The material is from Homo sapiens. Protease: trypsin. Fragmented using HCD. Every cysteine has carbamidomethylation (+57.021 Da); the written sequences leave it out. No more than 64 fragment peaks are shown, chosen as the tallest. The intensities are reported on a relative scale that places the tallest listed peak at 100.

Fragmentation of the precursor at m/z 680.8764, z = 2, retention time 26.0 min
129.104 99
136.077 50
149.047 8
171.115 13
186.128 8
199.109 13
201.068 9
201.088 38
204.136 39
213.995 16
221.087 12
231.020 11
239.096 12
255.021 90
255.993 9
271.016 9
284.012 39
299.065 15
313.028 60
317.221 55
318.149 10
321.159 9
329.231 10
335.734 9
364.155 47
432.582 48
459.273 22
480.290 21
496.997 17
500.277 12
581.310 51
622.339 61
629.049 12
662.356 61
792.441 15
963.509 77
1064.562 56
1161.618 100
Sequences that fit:
1. AKPTGNGIYINGR: 0.99
Chemical formula: C59H97N19O18
Calculated mass: 1359.7259 Da
Explained intensity: 35%
Taxon: Homo sapiens
Order taken from the database: A1-K2, G5-N6, G7-I8, I10-R13
Ion assignments:
imm. Y 136.077
y4 459.273
y11^2 581.310
y5 622.339
y7 792.441
y9 963.509
y10 1064.562
y11 1161.618